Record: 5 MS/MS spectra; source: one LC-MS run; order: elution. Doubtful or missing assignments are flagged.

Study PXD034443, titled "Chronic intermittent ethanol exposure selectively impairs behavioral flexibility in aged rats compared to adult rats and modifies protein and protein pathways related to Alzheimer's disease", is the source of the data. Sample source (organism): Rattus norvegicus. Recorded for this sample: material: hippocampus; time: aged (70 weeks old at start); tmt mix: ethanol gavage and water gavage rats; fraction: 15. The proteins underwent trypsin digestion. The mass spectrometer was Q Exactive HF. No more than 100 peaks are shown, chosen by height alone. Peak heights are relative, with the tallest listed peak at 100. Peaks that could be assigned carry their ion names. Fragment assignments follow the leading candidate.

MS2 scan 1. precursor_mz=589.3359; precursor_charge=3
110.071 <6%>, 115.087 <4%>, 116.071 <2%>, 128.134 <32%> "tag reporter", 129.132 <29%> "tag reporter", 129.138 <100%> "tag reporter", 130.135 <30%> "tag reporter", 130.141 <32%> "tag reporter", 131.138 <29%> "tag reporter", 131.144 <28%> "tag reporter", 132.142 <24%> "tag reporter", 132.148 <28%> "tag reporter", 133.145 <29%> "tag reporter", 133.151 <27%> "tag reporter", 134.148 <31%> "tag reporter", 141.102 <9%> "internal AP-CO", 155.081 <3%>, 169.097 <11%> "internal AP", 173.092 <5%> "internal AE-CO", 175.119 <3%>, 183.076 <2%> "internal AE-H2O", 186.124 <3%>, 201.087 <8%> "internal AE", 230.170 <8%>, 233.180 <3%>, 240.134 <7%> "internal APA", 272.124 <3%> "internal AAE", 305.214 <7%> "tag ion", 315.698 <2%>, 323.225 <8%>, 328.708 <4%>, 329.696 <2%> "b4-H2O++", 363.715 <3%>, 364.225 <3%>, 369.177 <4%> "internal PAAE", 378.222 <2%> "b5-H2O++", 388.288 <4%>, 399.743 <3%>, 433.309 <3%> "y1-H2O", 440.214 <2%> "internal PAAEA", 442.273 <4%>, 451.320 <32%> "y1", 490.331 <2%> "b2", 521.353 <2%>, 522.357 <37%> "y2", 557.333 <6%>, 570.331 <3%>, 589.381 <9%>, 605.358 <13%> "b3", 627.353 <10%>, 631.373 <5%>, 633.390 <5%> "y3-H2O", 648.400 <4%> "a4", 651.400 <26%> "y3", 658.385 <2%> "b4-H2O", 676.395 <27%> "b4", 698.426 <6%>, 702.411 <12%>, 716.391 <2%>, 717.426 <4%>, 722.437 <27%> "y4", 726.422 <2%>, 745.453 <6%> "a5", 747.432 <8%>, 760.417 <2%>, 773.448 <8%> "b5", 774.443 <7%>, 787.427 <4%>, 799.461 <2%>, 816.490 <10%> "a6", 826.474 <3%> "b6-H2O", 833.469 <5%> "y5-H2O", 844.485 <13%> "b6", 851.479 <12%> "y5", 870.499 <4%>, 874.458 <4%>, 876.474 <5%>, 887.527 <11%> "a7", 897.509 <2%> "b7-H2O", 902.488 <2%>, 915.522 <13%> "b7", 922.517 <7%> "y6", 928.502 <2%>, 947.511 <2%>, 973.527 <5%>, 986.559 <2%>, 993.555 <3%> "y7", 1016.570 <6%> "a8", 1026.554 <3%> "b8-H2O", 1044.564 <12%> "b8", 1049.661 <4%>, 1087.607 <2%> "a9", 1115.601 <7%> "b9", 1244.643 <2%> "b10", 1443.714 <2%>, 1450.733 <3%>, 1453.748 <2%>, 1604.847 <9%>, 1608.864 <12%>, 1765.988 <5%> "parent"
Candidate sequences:
#1 K[TMTpro]GDAPAAEAEAK[TMTpro], very likely
Formula: C64[13C]14H130N16[15N]4O25; Precursor mass error: -0.5 ppm; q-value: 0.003; From protein: Neuromodulin (Gap43, P07936); Neutral mass: 1764.986 Da

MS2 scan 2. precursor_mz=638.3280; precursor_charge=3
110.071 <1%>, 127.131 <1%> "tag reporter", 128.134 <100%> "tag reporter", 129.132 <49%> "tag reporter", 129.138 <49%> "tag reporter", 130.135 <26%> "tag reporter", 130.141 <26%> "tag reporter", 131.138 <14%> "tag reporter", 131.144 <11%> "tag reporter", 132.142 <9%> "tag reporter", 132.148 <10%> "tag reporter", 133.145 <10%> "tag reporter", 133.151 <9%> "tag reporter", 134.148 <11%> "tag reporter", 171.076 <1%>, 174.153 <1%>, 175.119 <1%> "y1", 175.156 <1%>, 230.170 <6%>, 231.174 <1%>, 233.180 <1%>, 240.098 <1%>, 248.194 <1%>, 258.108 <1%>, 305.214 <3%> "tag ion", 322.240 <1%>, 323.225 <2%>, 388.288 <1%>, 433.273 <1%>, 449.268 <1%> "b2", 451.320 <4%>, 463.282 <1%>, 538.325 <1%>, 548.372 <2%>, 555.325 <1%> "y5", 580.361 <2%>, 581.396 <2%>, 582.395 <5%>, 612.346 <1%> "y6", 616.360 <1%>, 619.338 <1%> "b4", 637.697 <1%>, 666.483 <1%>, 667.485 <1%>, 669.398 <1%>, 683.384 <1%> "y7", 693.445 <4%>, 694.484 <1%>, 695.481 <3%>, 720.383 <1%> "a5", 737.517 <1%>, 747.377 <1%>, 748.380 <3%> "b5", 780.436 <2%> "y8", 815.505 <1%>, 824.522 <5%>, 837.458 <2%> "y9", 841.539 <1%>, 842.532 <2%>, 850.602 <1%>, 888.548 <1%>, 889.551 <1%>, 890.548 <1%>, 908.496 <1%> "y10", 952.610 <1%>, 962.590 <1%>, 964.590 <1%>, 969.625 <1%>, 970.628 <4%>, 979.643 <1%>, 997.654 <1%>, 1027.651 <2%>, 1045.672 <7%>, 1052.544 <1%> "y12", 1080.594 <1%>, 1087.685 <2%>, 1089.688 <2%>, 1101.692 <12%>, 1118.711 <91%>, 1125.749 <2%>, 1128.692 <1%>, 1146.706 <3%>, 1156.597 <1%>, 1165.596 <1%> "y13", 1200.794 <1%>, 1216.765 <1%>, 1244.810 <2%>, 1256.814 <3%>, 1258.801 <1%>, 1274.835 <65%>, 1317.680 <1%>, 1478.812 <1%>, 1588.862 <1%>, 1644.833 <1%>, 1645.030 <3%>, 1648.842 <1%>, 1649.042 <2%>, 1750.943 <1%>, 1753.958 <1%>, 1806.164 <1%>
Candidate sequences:
#1 [TMTpro]-GSP[Oxidation]GEP[Oxidation]GSAGPAGPP[Oxidation]GLR, long shot
Neutral mass: 1911.962 Da

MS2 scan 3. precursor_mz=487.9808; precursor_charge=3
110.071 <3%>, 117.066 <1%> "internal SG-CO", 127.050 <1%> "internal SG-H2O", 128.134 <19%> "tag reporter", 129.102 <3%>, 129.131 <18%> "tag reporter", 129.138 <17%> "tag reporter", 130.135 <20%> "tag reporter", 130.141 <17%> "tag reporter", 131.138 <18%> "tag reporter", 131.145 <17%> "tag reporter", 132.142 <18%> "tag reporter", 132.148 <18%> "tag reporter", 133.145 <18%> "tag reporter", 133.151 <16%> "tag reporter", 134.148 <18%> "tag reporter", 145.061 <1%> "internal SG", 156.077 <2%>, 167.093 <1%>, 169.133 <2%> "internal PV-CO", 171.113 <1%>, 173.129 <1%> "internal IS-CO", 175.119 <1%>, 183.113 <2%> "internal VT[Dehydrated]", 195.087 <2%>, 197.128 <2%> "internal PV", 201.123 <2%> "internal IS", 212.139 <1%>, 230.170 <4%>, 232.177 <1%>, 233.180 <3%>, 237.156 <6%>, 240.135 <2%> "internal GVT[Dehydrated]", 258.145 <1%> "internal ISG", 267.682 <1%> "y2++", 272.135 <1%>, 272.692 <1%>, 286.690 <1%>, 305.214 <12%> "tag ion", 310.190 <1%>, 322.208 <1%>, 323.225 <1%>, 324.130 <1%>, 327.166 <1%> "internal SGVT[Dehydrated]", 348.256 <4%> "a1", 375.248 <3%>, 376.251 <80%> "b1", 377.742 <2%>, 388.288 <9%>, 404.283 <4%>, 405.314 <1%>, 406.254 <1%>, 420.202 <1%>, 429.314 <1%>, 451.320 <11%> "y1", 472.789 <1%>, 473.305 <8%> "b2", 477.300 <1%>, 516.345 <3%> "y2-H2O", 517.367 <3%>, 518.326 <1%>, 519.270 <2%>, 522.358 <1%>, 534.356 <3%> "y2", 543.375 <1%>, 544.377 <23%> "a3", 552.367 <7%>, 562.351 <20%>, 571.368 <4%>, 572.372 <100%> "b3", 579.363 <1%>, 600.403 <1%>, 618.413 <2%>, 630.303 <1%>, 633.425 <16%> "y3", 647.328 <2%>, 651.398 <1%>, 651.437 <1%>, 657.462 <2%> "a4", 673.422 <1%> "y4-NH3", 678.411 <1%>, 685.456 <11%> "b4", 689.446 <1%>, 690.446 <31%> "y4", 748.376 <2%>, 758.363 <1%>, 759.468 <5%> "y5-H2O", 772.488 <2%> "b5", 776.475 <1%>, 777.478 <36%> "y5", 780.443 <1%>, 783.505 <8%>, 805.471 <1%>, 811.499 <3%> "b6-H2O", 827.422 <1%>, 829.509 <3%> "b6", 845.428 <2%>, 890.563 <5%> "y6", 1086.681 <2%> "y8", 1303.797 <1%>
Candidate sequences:
#1 [TMTpro]-APVISGVT[Dehydrated]K[TMTpro], very likely
Formula: C55[13C]14H118N12[15N]4O17; Precursor mass error: -0.4 ppm; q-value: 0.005; From protein: Tubulin polymerization-promoting protein (Tppp, D3ZQL7); Neutral mass: 1460.921 Da

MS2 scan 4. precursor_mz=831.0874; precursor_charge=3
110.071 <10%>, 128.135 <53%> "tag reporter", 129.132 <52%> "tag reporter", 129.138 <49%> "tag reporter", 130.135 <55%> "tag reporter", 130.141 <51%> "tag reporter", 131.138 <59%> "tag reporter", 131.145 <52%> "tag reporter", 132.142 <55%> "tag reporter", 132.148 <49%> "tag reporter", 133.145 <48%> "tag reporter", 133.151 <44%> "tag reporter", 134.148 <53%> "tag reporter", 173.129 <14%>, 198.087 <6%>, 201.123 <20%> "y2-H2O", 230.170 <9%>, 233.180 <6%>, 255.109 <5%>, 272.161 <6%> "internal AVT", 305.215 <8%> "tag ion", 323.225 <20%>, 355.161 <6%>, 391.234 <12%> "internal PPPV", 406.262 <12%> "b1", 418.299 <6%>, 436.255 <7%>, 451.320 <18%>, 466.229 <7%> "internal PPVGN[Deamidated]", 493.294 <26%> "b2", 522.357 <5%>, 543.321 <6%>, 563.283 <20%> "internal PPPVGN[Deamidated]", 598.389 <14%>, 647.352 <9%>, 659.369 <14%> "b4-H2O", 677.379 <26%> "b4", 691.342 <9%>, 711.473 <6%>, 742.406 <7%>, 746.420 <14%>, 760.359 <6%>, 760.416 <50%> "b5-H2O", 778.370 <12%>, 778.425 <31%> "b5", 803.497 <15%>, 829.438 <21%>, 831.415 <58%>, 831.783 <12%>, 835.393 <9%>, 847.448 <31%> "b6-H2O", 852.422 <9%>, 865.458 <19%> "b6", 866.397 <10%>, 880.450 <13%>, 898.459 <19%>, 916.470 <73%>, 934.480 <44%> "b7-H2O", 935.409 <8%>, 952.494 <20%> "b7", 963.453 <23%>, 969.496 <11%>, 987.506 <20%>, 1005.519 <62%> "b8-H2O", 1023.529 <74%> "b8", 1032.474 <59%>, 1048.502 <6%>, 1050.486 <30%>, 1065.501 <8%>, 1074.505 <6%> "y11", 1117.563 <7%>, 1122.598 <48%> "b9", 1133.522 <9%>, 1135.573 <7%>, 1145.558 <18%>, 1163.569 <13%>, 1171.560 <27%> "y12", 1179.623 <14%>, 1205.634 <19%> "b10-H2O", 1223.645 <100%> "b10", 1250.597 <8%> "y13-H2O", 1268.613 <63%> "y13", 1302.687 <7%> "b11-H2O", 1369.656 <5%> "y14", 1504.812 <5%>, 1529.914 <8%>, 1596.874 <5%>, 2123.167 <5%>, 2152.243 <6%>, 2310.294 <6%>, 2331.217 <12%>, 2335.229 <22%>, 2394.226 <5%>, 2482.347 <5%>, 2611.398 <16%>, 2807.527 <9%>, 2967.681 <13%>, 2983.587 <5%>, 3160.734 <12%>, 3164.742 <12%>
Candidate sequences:
#1 [TMTpro]-TSPSTSSAVTPPPVGN[Deamidated]QSGQSIS, likely
#2 [TMTpro]-TSPSTSSAVTPPPVGNQ[Deamidated]SGQSIS, long shot
#3 [TMTpro]-TSPSTSSAVTPPPVGNQSGQ[Deamidated]SIS, long shot
From protein: Isoform XA of Plasma membrane calcium-transporting ATPase 4 (Atp2b4, Q64542-2); Neutral mass: 2490.240 Da

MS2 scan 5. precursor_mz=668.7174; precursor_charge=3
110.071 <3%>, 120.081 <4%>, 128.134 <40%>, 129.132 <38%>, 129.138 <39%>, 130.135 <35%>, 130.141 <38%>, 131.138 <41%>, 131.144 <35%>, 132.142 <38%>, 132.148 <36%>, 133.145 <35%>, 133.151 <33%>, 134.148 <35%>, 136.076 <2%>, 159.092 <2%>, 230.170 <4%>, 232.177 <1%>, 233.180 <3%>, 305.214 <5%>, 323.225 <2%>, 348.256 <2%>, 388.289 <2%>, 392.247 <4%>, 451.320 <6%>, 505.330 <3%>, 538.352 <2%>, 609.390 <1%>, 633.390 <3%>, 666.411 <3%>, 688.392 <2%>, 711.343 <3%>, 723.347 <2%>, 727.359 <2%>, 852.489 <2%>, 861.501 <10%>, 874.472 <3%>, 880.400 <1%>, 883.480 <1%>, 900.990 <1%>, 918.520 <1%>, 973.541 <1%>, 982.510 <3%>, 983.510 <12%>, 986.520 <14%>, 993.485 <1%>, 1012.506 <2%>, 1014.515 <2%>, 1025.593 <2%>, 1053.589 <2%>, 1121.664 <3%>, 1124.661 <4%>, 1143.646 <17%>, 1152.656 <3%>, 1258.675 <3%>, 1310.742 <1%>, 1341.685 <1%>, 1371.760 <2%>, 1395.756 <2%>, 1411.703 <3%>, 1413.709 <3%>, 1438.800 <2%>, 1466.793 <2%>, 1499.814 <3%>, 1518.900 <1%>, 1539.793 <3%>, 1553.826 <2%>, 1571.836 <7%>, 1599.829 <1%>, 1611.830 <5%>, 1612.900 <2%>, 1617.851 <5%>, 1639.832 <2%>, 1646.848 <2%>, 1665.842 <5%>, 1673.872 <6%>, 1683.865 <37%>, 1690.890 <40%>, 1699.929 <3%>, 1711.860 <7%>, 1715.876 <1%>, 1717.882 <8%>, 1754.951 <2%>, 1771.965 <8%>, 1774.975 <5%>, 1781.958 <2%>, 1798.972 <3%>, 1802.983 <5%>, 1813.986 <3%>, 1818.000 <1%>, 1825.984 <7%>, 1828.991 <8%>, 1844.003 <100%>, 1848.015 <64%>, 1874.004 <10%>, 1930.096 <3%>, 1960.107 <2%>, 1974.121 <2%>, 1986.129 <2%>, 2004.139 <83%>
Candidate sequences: unknown
Neutral mass: 2003.130 Da